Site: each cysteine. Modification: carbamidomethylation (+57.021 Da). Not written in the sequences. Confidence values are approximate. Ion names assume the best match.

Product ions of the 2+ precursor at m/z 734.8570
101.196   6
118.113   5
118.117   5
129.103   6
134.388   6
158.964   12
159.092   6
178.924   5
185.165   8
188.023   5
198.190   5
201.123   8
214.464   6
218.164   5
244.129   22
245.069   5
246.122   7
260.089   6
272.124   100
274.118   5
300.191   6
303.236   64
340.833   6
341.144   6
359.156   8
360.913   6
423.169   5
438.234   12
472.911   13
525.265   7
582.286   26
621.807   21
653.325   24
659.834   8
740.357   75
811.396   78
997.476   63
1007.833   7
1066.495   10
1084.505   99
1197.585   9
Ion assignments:
| m/z | ion |
|---|---|
| 438.234 | y(4) |
| 525.265 | y(5) +S |
| 582.286 | y(6) +G |
| 653.325 | y(7) +A |
| 740.357 | y(8) +S |
| 811.396 | y(9) +A |
| 997.476 | y(10) +W |
| 1084.505 | y(11) +S |
| 1197.585 | y(12) +I |
| 272.124 | b(3) +GDV |
| 129.103 | y(1)-H2O |
| 1066.495 | y(11)-H2O |
| 244.129 | a(3) |
| 201.123 | int IS |
| 246.122 | int SW-CO |
| 274.118 | int SW |
| 300.191 | int VIS |
| 159.092 | imm W |
Matches: {"GDVISWASAGSSGFK": "high, 99%"}
Mods: none
Theoretical neutral mass: 1467.6994 Da
Error: +0.0 ppm
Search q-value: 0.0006
Protein: Small ribosomal subunit protein uS11 (rpsK, P73298)
Location: 40-54
Observed mass: 1467.699 Da
Order taken from the database: G1-V3, S12-K15

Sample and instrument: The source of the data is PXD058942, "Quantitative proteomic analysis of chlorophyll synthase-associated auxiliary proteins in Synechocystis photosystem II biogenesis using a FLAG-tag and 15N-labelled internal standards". Species: Synechocystis sp. PCC 6803. Protease for the digest: trypsin. The data come from Q Exactive HF.